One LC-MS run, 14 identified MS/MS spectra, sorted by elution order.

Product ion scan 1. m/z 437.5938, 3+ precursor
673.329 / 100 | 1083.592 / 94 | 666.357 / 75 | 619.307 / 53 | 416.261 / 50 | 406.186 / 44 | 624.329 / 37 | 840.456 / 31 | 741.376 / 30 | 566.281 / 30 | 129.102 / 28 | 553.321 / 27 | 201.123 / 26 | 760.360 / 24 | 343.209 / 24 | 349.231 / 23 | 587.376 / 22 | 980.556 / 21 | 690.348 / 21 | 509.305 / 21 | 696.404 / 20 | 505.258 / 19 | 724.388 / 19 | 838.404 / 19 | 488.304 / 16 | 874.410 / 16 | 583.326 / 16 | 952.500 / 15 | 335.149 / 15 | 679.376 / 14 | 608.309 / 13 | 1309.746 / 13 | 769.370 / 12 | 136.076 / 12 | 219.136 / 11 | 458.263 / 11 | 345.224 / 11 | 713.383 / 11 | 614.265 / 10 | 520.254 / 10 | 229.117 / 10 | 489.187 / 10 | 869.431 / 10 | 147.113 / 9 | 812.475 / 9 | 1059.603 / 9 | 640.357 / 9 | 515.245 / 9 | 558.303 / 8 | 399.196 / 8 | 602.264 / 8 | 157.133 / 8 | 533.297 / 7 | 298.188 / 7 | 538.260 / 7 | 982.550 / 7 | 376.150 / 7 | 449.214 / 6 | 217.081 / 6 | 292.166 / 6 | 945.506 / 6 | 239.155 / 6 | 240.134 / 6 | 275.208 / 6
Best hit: [Gln->pyro-Glu]-QKKEQVVEVLK (confidence 0.90)
Interpreted peaks:
129.102	y1-H2O
147.113	y1
240.134	b2
488.304	y4
587.376	y5
608.309	b5-NH3
696.404	a6
724.388	b6
952.500	b8

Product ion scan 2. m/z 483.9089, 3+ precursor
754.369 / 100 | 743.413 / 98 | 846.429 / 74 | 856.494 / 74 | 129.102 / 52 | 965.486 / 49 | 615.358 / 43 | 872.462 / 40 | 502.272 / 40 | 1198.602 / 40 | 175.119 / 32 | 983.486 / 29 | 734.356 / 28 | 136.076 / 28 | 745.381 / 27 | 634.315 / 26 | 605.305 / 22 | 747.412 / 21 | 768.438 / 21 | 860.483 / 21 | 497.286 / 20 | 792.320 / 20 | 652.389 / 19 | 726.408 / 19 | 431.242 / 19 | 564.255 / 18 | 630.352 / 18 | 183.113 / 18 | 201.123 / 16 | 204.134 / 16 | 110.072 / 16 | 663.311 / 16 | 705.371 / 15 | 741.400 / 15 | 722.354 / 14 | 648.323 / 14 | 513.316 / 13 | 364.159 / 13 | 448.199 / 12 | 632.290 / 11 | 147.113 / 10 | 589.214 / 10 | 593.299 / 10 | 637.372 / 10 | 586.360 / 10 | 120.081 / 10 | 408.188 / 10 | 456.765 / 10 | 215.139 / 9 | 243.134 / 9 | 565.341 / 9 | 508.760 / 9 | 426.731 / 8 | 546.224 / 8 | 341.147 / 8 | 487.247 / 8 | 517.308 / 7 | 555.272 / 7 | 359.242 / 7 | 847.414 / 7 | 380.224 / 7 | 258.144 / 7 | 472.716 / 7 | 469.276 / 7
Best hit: GVYFHTDGAQAVGK (confidence 0.90)
Interpreted peaks:
110.072	H immonium
120.081	F immonium
129.102	a2
136.076	Y immonium
147.113	y1
204.134	y2
448.199	int YFH
630.352	y7
745.381	y8
846.429	y9
965.486	y10-H2O
983.486	y10

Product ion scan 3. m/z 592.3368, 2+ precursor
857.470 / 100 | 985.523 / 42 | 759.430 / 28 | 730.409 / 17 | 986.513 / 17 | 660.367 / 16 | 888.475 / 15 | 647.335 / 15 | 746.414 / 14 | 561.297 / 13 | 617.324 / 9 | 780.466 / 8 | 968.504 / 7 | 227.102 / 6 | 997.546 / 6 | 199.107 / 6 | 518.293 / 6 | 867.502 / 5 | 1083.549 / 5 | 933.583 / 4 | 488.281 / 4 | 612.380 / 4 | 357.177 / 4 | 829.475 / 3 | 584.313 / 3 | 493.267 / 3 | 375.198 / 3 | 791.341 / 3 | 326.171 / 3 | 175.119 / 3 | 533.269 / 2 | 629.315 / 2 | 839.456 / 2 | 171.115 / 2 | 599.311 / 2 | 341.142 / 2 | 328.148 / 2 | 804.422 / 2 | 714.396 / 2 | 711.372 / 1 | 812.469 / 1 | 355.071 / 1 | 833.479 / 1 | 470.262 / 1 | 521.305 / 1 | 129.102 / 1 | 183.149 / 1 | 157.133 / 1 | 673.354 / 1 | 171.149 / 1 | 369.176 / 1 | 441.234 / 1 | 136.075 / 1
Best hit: VVPEVVGVTER (confidence 0.99)
Interpreted peaks:
171.149	a2
175.119	y1
326.171	int VPE
493.267	y9++
561.297	y5
660.367	y6
759.430	y7
888.475	y8
968.504	y9-NH3
985.523	y9
Further peaks fit a co-eluting peptide: LDQVIELNGGK (2+), giving b3 357.177, y4 375.198, y5 488.281, y6 617.324, y7 730.409, y8 829.475

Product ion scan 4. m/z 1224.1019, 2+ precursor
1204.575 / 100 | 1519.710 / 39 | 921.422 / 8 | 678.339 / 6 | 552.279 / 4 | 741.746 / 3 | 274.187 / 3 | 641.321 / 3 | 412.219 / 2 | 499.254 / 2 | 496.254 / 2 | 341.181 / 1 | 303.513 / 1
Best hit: SAAPTAAATSVSEVPSVAGDSTTDVR (confidence 0.90)
Interpreted peaks:
274.187	y2
341.181	int AAPT
412.219	int PTAAA
499.254	b6
552.279	b7-H2O
641.321	b8
678.339	y6
921.422	y9
1204.575	y12
1519.710	y15

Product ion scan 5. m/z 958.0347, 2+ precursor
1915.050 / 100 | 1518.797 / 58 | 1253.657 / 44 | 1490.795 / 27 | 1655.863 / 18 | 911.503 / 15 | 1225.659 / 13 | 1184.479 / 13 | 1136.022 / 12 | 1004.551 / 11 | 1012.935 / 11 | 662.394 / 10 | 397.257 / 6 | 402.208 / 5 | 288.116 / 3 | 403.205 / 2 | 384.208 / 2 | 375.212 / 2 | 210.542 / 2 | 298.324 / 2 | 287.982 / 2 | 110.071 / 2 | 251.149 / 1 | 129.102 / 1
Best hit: ASSRPLWLPGSTPPAHLK (confidence 0.90)
Interpreted peaks:
110.071	H immonium
129.102	y1-H2O
251.149	int HL
397.257	y3
402.208	b4
403.205	int PPAH
662.394	y6
911.503	b8
1004.551	y10
1225.659	a12
1253.657	b12
1518.797	b15
1655.863	b16
1915.050	precursor

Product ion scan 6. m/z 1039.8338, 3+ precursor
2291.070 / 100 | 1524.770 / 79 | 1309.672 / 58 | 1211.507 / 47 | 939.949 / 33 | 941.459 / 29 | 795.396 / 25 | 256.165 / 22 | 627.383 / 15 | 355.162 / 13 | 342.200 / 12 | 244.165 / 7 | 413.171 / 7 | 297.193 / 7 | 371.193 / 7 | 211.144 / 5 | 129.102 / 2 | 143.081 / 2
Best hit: AALLDLDDPDAEPEQSGAAAEPAQDSPAKPK (confidence 0.90)
Interpreted peaks:
129.102	y1-H2O
143.081	b2
244.165	y2
256.165	b3
297.193	int PAK
342.200	int LLD
355.162	int PEQ
627.383	y6
939.949	y19++
1309.672	y13
1524.770	y16
2291.070	y23

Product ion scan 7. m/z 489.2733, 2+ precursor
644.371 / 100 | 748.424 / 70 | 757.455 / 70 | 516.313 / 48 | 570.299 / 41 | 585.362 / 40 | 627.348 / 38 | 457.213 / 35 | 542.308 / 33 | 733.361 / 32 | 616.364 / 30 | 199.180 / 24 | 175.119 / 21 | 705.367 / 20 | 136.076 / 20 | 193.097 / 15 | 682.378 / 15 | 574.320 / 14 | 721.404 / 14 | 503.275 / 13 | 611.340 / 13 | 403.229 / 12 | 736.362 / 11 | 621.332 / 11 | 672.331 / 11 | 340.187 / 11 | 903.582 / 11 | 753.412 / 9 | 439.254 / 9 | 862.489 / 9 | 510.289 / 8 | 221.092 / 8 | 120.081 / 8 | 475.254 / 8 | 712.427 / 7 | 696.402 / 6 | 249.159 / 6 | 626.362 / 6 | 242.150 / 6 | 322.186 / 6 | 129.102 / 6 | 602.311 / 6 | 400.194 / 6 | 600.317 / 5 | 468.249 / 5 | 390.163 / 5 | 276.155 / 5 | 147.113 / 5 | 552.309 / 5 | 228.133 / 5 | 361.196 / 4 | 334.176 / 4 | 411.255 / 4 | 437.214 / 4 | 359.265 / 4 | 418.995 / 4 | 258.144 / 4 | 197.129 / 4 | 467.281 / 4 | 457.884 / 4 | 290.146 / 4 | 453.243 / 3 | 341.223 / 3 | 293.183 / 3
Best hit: GYIQLLDR (confidence 0.99)
Interpreted peaks:
136.076	Y immonium
175.119	y1
193.097	a2
221.092	b2
290.146	y2
334.176	b3
403.229	y3
516.313	y4
626.362	y5-H2O
627.348	y5-NH3
644.371	y5
757.455	y6
Further peaks fit a co-eluting peptide: RQDGIYIINLEK (3+), giving y1 147.113, y2 276.155, b3 400.194, b4 457.213, b5 570.299, y5 616.364, b6 733.361

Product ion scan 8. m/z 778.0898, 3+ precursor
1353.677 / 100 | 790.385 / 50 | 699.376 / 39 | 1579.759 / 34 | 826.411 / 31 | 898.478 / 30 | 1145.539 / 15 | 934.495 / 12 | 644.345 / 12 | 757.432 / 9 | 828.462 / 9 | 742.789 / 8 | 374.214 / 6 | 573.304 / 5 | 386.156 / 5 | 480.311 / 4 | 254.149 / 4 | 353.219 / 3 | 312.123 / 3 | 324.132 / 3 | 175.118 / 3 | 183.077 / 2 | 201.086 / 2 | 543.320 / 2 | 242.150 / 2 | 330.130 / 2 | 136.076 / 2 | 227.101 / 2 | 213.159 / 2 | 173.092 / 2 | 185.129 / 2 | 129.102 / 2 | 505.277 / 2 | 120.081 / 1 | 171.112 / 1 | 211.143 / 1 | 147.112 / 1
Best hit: LASVVVLAPEPDDKAQPLDAAGR (confidence 0.90)
Interpreted peaks:
175.118	y1
185.129	b2
211.143	int PL
213.159	int VL
227.101	int PE
254.149	b3-H2O
353.219	b4-H2O
374.214	y4
505.277	y10-NH3++
699.376	y7
790.385	y15++
898.478	y9
1353.677	y13
1579.759	y15

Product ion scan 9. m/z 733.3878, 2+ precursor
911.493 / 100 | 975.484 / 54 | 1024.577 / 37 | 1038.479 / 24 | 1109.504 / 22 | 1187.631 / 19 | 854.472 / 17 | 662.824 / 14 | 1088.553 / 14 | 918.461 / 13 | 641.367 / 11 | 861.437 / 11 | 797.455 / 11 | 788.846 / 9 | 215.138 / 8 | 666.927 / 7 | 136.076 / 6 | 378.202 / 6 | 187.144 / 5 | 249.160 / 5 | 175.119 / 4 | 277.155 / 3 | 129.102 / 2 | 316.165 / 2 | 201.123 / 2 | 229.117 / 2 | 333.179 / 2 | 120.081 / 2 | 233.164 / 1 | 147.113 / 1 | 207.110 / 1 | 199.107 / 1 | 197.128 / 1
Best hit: TLYLGGPEVLTM[Oxidation]R (confidence 0.99)
Interpreted peaks:
136.076	Y immonium
175.119	y1
187.144	a2
197.128	b2-H2O
215.138	b2
378.202	b3
854.472	y8-CH4SO
861.437	y7
911.493	y9-CH4SO
918.461	y8
975.484	y9
1024.577	y10-CH4SO
1088.553	y10
1187.631	y11-CH4SO

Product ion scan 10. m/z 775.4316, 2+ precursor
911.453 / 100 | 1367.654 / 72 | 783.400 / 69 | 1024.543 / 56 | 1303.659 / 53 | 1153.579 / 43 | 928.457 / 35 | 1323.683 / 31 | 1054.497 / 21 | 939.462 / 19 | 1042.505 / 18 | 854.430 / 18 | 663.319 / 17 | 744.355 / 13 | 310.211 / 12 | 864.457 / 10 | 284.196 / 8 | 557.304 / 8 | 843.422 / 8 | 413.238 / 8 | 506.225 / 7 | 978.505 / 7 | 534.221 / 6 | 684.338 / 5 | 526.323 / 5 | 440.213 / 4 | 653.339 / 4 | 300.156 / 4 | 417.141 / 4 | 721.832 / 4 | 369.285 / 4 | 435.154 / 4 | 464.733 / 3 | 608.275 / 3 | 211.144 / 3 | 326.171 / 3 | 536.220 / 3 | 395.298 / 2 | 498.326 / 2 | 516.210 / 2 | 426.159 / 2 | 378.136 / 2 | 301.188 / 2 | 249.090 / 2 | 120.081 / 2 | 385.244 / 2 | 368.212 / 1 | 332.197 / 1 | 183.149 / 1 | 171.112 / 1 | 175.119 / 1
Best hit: LLGLEIGAPEAGQGPK (confidence 0.99)
Interpreted peaks:
171.112	int LG
284.196	b3
300.156	int GLE
301.188	y3
413.238	int LGLE
498.326	a5
526.323	b5
557.304	y6
653.339	y14-H2O++
783.400	y8
854.430	y9
911.453	y10
1024.543	y11
1153.579	y12
1323.683	y14
Further peaks fit a co-eluting peptide: M[Oxidation]TEGVPLVIPEVNPEAM[Oxidation]SHIK (3+), giving b2 249.090, b3 378.136, b4 435.154, b5 534.221, b7 744.355, b8 843.422, y8 928.457, y12 1367.654

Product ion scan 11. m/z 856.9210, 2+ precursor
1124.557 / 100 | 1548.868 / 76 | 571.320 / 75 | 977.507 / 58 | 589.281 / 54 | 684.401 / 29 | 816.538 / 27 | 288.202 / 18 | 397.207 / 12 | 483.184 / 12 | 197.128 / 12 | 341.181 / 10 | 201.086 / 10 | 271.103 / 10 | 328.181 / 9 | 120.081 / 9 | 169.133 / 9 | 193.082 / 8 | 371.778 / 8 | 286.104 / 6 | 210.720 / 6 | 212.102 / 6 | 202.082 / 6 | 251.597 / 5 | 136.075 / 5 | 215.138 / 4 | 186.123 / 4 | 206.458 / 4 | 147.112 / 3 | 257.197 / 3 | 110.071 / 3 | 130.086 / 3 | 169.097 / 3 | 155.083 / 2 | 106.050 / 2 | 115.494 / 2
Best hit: LTGKDVSFEFPVAESS (confidence 0.90)
Interpreted peaks:
106.050	y1
120.081	F immonium
186.123	int GK
193.082	y2
197.128	b2-H2O
201.086	int AE
215.138	b2
397.207	int PVAE
589.281	y6
977.507	b9
1124.557	b10

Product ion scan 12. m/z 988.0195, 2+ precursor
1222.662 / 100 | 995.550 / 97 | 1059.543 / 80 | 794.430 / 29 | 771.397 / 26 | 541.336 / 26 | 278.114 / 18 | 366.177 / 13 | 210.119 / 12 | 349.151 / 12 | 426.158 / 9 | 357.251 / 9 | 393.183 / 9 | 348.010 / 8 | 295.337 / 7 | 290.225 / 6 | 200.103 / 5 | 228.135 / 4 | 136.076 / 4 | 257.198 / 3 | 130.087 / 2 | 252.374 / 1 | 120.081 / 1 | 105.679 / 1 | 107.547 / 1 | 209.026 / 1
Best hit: YNAQLVNIGSM[Oxidation]NLPSPIK (confidence 0.90)
Interpreted peaks:
130.087	y1-NH3
136.076	Y immonium
278.114	b2
349.151	b3
357.251	y3
541.336	y5
995.550	y10-CH4SO
1059.543	y10

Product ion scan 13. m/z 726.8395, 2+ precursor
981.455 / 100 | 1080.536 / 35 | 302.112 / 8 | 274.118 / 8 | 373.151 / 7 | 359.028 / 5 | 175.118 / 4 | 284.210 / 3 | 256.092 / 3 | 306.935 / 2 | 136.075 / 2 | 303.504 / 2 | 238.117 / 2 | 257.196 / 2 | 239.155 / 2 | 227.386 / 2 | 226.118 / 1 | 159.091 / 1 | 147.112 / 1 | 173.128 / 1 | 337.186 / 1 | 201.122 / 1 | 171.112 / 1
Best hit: DWAVSNFSELER (confidence 0.90)
Interpreted peaks:
159.091	W immonium
171.112	int AV
175.118	y1
274.118	a2
302.112	b2
373.151	b3
981.455	y8
1080.536	y9

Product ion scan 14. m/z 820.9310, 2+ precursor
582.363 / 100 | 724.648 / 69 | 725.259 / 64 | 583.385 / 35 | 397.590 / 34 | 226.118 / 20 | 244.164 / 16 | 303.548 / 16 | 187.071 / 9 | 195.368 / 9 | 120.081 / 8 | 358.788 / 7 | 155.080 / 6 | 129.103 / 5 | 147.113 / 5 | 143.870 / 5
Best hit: GELDSAMELLPQIPK (confidence 0.90)
Interpreted peaks:
129.103	y1-H2O
147.113	y1
187.071	b2
244.164	y2
582.363	y5

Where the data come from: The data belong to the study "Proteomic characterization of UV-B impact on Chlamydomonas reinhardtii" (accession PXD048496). Material from Chlamydomonas reinhardtii was analysed. Conditions of this sample: material: cells, membrane-enriched pellet; treatment: control (UV-B blocked); time: 16 h; medium: High Salt Medium. The digestion used trypsin. Measured on Q Exactive HF.